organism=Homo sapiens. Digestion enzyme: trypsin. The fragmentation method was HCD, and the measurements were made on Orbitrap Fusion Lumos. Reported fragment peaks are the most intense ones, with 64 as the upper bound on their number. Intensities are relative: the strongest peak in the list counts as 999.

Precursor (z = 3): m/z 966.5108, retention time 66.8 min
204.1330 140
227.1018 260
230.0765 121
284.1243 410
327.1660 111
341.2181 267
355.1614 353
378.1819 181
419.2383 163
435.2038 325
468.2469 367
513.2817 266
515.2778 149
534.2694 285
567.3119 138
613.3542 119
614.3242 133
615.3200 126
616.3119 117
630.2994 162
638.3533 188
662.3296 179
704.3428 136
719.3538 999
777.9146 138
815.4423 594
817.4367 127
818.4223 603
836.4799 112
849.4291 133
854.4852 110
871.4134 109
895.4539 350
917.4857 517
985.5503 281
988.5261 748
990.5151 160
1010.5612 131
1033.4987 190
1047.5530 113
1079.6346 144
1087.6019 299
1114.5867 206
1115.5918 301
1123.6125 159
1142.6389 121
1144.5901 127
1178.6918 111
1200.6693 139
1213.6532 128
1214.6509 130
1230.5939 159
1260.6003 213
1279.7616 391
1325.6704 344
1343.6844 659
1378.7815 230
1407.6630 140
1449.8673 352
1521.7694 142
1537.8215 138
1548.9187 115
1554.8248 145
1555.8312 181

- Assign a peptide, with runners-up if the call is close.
  SDPPTLNGITFSIPEGALVAVVGQVGC(pam)GK, 90%

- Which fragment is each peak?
  204.13 is y2, 227.10 is PE internal, 284.12 is PEG internal, 341.22 is GALV internal, 355.16 is PEGA internal, 378.18 is y3, 435.20 is y4, 468.25 is PEGAL internal, 534.27 is y5, 567.31 is PEGALV internal, 662.33 is y6, 719.35 is y7, 777.91 is y16++, 818.42 is y8, 895.45 is b9, 917.49 is y9, 988.53 is y10, 1087.60 is y11, 1200.67 is y12, 1230.59 is b12, 1325.67 is b13-H2O, 1343.68 is b13, 1537.82 is y16-NH3, 1554.82 is y16, 1555.83 is y16 13C

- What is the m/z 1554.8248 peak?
  The peak at m/z 1554.8248 belongs to y16, i.e. the last 16 residues (PEGALVAVVGQVGCGK), charge 1+.

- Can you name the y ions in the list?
  y2, y3, y4, y5, y6, y7, y8, y9, y10, y11, y12 and y16.